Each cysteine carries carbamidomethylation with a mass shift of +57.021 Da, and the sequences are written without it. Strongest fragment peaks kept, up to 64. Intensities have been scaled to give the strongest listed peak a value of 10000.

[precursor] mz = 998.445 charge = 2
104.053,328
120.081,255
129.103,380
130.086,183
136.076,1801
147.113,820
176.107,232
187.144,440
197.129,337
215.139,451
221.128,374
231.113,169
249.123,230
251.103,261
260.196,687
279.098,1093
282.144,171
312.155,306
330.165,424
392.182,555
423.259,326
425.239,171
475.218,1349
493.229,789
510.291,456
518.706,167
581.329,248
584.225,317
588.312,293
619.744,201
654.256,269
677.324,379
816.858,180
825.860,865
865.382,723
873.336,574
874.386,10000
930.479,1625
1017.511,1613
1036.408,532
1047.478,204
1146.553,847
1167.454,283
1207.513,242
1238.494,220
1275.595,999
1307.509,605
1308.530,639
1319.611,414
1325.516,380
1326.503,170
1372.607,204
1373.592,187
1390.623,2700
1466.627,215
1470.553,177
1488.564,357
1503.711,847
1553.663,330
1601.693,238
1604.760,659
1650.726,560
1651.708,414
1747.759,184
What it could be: {"FTPPSGTTCGDYMASYIK": "confident"}
Mods: only the fixed ones; Calculated monoisotopic mass: 1994.8754 Da; Explained intensity: 49%; Bond coverage: 11 of 17; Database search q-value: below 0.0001; Order taken from the database: F1-T2, G6-T8, G10-M13
Marked peaks:
104.053,328 = immonium M
120.081,255 = immonium F
129.103,380 = y1-H2O
130.086,183 = y1-NH3
136.076,1801 = immonium Y
147.113,820 = y1
176.107,232 = unknown
187.144,440 = unknown
197.129,337 = unknown
215.139,451 = unknown
221.128,374 = a2
231.113,169 = b2-H2O
249.123,230 = b2
251.103,261 = internal SY
260.196,687 = y2
279.098,1093 = internal DY
282.144,171 = internal PPS
312.155,306 = unknown
330.165,424 = unknown
392.182,555 = unknown
423.259,326 = y3
425.239,171 = unknown
475.218,1349 = unknown
493.229,789 = unknown
510.291,456 = y4
518.706,167 = unknown
581.329,248 = y5
584.225,317 = unknown
588.312,293 = unknown
619.744,201 = unknown
654.256,269 = unknown
677.324,379 = unknown
816.858,180 = y15-H2O²⁺
825.860,865 = y15²⁺
865.382,723 = y16-H2O²⁺
873.336,574 = unknown
874.386,10000 = y16²⁺
930.479,1625 = unknown
1017.511,1613 = unknown
1036.408,532 = unknown
1047.478,204 = y9
1146.553,847 = unknown
1167.454,283 = unknown
1207.513,242 = y10
1238.494,220 = unknown
1275.595,999 = unknown
1307.509,605 = unknown
1308.530,639 = unknown
1319.611,414 = unknown
1325.516,380 = unknown
1326.503,170 = unknown
1372.607,204 = unknown
1373.592,187 = unknown
1390.623,2700 = unknown
1466.627,215 = y13
1470.553,177 = unknown
1488.564,357 = unknown
1503.711,847 = unknown
1553.663,330 = y14
1601.693,238 = unknown
1604.760,659 = unknown
1650.726,560 = unknown
1651.708,414 = unknown
1747.759,184 = y16

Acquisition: Protease: trypsin. Fragment ions were generated by HCD.